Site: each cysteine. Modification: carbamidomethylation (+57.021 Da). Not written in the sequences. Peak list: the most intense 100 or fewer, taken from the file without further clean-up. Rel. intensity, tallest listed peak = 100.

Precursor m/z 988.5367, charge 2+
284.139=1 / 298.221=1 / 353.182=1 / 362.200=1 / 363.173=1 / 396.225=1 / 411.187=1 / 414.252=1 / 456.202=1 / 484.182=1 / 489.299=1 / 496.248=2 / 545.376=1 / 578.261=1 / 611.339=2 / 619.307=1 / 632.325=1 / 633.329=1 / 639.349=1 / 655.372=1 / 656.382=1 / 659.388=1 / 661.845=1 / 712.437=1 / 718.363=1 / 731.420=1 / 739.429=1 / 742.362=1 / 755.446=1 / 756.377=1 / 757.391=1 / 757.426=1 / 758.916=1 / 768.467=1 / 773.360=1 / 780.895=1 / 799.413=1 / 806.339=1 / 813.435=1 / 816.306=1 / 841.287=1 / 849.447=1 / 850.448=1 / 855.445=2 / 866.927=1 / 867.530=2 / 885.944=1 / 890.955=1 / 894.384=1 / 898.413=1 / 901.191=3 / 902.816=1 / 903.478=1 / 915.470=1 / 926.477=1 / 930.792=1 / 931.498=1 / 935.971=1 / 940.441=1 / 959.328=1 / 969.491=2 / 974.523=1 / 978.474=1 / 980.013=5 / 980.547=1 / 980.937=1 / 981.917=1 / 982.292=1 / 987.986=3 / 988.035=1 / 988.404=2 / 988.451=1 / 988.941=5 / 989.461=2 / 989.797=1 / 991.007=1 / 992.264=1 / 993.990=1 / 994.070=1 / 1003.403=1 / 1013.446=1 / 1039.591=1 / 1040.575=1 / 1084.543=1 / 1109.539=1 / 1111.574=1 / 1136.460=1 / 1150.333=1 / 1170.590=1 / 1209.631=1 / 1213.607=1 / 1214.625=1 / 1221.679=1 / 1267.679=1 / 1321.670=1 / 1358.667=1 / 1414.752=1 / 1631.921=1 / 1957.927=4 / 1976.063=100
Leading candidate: LGDKIQLVGDDLFVTNTK, 45%
Observed mass: 1975.059 Da
Labelled peaks:
1976.063 → parent
980.013 → parent-17^2
867.530 → b8
799.413 → b15-17^2
757.426 → b14^2
655.372 → b6
915.470 → b17^2
1109.539 → y10
396.225 → b4-18
1414.752 → b13
903.478 → y16^2
362.200 → y3
1039.591 → b10
1267.679 → b12
768.467 → b7

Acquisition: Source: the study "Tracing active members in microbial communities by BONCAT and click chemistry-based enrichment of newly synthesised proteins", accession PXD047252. Species listed for the study: Saccharomyces cerevisiae and Escherichia coli str. K-12 substr. W3110. Experimental condition: extract: newly synthesised protein eluate (amino acid-blocked streptavidin beads). Protein digestion was performed with trypsin. Instrument of acquisition: Bruker Daltonics timsTOF series.